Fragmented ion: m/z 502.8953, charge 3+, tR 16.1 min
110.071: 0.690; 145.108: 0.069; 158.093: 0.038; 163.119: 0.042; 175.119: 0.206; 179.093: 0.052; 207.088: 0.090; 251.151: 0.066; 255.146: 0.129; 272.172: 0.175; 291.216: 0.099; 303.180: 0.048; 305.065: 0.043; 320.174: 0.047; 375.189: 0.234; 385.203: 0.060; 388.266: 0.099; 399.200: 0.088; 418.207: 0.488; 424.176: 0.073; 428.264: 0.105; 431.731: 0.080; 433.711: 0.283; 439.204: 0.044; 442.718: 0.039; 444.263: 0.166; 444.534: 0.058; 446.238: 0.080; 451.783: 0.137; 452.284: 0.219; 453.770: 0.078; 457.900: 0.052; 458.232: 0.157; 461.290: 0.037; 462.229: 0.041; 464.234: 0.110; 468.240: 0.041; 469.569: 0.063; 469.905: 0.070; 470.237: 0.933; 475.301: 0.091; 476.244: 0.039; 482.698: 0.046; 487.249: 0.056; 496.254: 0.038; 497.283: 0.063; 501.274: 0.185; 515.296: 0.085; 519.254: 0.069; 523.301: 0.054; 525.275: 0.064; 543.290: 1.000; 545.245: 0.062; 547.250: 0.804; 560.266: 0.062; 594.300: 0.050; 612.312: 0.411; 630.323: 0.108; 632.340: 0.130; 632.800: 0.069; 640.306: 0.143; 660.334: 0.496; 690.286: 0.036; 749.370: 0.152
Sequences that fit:
1) [+144.1021]-GTDELHS[+79.9663]PSSPR 0.99
Theoretical neutral mass: 1505.6633 Da
Precursor mass error: +0.5 ppm
Observed mass: 1505.664 Da
Stretches of unproven order: G1-T2
Peak annotations:
110.071 → H immonium
145.108 → intact tag
158.093 → y1-NH3
175.119 → y1
251.151 → internal LH
255.146 → y2-NH3
272.172 → y2
303.180 → b2
305.065 → internal HS[+79.9663]
375.189 → y7-H3PO4(2+)
399.200 → b6(2+)
418.207 → b3
424.176 → y7(2+)
431.731 → y8-H3PO4(2+)
433.711 → b7-H3PO4(2+)
446.238 → y4
470.237 → precursor-H3PO4(3+)
482.698 → b7(2+)
496.254 → y9-H3PO4(2+)
519.254 → a4
525.275 → y5-H2O
543.290 → y5
545.245 → y9(2+)
547.250 → b4
612.312 → y6-H3PO4
632.340 → a5
660.334 → b5
749.370 → y7-H3PO4

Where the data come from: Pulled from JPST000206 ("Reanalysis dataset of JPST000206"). This one is from Homo sapiens. Sample details: strain: HCT116; material: cells; extract: IMAC phosphopeptide enrichment; itraq mix: metastatic clone (116, 117) and non-metastatic parent clone (114, 115). Protease for the digest: trypsin. The spectra were recorded on LTQ Orbitrap Velos.